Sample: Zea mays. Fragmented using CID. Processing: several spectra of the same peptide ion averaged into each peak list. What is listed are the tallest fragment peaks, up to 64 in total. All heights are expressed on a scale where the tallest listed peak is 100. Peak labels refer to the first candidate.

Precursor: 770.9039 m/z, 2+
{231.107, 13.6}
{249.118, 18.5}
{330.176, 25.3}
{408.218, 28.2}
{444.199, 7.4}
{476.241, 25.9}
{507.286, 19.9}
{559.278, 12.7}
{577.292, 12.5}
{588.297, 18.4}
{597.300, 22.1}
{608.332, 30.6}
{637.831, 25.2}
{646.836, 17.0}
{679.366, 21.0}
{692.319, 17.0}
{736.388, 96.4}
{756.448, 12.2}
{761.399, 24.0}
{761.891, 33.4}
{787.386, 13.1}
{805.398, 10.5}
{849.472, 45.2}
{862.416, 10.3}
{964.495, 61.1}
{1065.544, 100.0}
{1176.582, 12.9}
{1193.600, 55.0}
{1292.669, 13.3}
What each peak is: {"y4": 408.218, "y5 +V": 507.286, "y6 +T": 608.332, "y7 +A": 679.366, "y8 +G": 736.388, "y9 +L": 849.472, "y10 +D": 964.495, "y11 +T": 1065.544, "y12 +Q": 1193.600, "y12 2+": 597.300, "y13 +V": 1292.669, "y13 2+": 646.836, "b2 +FT": 249.118, "b4 +VQ": 476.241, "b5 +T": 577.292, "b6 +D": 692.319, "b7 +L": 805.398, "b8 +G": 862.416, "y12-NH3": 1176.582, "y12-H2O 2+": 588.297, "y13-H2O 2+": 637.831, "b2-H2O": 231.107, "b3-H2O": 330.176, "b5-H2O": 559.278, "b7-H2O": 787.386, "precursor-H2O 2+": 761.891, "VQTD internal": 444.199}
Leading candidate: FTVQTDLGATVGGFK - 99%
Molecular formula: C70H109N17O22
Matched intensity: 95%